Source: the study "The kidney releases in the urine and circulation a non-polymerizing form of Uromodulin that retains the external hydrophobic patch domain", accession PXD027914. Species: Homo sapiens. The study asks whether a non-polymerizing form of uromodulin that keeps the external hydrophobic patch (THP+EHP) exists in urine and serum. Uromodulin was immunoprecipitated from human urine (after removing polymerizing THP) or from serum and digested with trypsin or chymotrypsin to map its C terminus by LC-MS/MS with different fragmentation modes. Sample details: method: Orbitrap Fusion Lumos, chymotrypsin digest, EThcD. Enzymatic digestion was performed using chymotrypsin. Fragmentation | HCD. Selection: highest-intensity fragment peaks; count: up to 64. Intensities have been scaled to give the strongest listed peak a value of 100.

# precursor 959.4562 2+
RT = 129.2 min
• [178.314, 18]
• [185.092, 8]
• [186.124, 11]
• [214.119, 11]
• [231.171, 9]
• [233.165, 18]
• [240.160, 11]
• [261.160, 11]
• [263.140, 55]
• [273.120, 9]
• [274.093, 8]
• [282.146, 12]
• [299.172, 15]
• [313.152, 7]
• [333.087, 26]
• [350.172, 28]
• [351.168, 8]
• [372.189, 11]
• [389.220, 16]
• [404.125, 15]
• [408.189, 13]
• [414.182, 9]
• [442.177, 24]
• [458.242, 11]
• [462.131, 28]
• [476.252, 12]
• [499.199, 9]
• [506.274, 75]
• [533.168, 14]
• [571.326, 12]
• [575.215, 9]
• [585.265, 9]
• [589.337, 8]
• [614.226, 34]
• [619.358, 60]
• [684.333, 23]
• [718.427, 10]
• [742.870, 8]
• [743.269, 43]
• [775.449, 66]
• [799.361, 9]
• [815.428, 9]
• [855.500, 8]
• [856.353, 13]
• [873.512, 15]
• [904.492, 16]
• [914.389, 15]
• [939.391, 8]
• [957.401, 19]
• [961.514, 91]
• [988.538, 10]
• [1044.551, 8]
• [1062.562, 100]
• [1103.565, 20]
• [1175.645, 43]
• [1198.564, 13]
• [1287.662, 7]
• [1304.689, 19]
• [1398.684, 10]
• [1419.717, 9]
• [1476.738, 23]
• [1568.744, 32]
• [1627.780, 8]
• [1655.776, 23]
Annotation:
int SP 185.092
y2 263.140
b3 282.146
int C(cam)GD 333.087
y3 350.172
int AC(cam)GD 404.125
a4 414.182
b4 442.177
int C(cam)GDE 462.131
b5 499.199
y4 506.274
b6 614.226
y5 619.358
y6 718.427
b7 743.269
y7 775.449
b8 856.353
y8 904.492
b9-H2O 939.391
b9 957.401
y9 961.514
y10-H2O 1044.551
y10 1062.562
y11 1175.645
y12-NH3 1287.662
y12 1304.689
y13 1419.717
y14 1476.738
b15 1568.744
a16 1627.780
b16 1655.776
Best hit: (pyro)-QVAC(cam)GDELTGEGVIRSPF
Match confidence: 0.99
Modified residues: cyclisation to pyroglutamate on the N-terminus and carbamidomethylation on C4; Elemental formula: C82H128N22O29S; Mass error: +2.1 ppm; Cleavages seen: 14 of 17; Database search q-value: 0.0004; Protein: Cubilin (CUBN, O60494); Residues whose order the peaks leave open: Q1-A3, P17-F18